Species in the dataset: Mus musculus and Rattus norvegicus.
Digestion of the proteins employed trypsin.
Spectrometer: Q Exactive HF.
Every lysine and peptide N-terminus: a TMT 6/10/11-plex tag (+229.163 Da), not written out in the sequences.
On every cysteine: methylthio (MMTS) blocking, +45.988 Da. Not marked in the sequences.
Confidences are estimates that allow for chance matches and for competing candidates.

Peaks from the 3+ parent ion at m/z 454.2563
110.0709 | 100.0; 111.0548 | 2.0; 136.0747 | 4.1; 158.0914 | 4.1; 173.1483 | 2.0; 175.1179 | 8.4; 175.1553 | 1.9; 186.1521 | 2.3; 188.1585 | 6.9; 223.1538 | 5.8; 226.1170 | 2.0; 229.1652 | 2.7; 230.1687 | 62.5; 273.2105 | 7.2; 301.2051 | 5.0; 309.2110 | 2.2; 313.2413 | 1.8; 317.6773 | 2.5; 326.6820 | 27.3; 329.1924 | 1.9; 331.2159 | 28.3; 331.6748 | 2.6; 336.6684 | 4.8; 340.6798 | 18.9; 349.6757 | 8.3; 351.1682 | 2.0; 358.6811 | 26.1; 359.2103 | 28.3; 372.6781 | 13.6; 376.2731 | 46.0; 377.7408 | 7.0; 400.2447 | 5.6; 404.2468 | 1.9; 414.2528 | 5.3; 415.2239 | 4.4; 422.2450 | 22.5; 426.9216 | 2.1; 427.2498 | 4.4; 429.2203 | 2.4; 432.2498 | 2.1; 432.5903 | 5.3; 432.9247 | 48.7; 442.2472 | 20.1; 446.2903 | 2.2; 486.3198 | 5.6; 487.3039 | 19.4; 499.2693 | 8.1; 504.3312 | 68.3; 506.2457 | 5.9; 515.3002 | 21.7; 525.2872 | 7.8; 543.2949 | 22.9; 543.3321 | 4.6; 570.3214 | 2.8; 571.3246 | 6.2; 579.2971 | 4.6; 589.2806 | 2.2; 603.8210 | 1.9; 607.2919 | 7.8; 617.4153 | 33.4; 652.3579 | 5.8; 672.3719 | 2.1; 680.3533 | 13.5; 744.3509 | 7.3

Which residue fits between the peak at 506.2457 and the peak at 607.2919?
Between the peaks lies a gap of 101.0462, matching threonine (T), for which the residue mass is 101.0477.

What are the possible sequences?
EM[Oxidation]THLQK
Assignment confidence: very high, 99%

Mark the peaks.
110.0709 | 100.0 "immonium H"; 111.0548 | 2.0 "unknown"; 136.0747 | 4.1 "unknown"; 158.0914 | 4.1 "unknown"; 173.1483 | 2.0 "unknown"; 175.1179 | 8.4 "unknown"; 175.1553 | 1.9 "unknown"; 186.1521 | 2.3 "unknown"; 188.1585 | 6.9 "unknown"; 223.1538 | 5.8 "unknown"; 226.1170 | 2.0 "unknown"; 229.1652 | 2.7 "unknown"; 230.1687 | 62.5 "cleaved tag"; 273.2105 | 7.2 "unknown"; 301.2051 | 5.0 "unknown"; 309.2110 | 2.2 "y3^2"; 313.2413 | 1.8 "unknown"; 317.6773 | 2.5 "unknown"; 326.6820 | 27.3 "unknown"; 329.1924 | 1.9 "unknown"; 331.2159 | 28.3 "a1"; 331.6748 | 2.6 "unknown"; 336.6684 | 4.8 "unknown"; 340.6798 | 18.9 "unknown"; 349.6757 | 8.3 "unknown"; 351.1682 | 2.0 "unknown"; 358.6811 | 26.1 "unknown"; 359.2103 | 28.3 "b1"; 372.6781 | 13.6 "b4^2"; 376.2731 | 46.0 "y1"; 377.7408 | 7.0 "y4^2"; 400.2447 | 5.6 "unknown"; 404.2468 | 1.9 "unknown"; 414.2528 | 5.3 "unknown"; 415.2239 | 4.4 "unknown"; 422.2450 | 22.5 "unknown"; 426.9216 | 2.1 "unknown"; 427.2498 | 4.4 "unknown"; 429.2203 | 2.4 "b5^2"; 432.2498 | 2.1 "unknown"; 432.5903 | 5.3 "unknown"; 432.9247 | 48.7 "precursor-CH4SO^3"; 442.2472 | 20.1 "b2-CH4SO"; 446.2903 | 2.2 "unknown"; 486.3198 | 5.6 "y2-H2O"; 487.3039 | 19.4 "y2-NH3"; 499.2693 | 8.1 "unknown"; 504.3312 | 68.3 "y2"; 506.2457 | 5.9 "b2"; 515.3002 | 21.7 "unknown"; 525.2872 | 7.8 "unknown"; 543.2949 | 22.9 "b3-CH4SO"; 543.3321 | 4.6 "unknown"; 570.3214 | 2.8 "unknown"; 571.3246 | 6.2 "unknown"; 579.2971 | 4.6 "a3"; 589.2806 | 2.2 "b3-H2O"; 603.8210 | 1.9 "unknown"; 607.2919 | 7.8 "b3"; 617.4153 | 33.4 "y3"; 652.3579 | 5.8 "unknown"; 672.3719 | 2.1 "unknown"; 680.3533 | 13.5 "b4-CH4SO"; 744.3509 | 7.3 "b4"

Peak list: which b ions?
b1, b2, b3, b4 and b5.

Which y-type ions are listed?
y1, y2, y3 and y4.